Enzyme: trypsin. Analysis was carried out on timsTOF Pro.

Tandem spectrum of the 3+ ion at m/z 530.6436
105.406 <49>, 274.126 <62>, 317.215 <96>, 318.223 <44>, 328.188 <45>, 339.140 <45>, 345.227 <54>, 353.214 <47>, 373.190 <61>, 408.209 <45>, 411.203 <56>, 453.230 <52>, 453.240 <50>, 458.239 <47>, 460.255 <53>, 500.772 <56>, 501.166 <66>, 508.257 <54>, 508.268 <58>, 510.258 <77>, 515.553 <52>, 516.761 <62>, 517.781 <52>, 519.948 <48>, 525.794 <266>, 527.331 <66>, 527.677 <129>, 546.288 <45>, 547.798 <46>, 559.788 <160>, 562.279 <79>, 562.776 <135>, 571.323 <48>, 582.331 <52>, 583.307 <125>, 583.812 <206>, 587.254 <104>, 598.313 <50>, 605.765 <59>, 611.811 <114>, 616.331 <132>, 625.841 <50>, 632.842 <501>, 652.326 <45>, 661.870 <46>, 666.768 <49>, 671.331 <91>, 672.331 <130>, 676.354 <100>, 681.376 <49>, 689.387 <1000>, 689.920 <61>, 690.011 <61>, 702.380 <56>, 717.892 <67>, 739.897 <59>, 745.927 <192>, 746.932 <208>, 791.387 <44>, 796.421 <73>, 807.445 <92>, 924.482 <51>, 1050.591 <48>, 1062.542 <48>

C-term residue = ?
Lysine (K)

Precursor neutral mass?
1588.909 Da, calculated as (m/z − 1.00728) × 3.

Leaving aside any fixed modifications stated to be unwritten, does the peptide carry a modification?
No.

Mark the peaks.
317.22 = y3, 328.19 = internal IVD, 458.24 = internal VDSR, 525.79 = y9(2+), 582.33 = y5, 583.31 = y10(2+), 632.84 = y11(2+), 689.39 = y12(2+), 745.93 = y13(2+), 807.45 = y7, 1050.59 = y9

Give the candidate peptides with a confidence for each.
* VIIVDSRPQQHGLK: 0.99

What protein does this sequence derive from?
Translation initiation factor eIF2B subunit delta (EDS130_LOCUS35849, A0A815KM23, Adineta ricciae), residues 458 to 471; number of other genes with the same peptide: 10.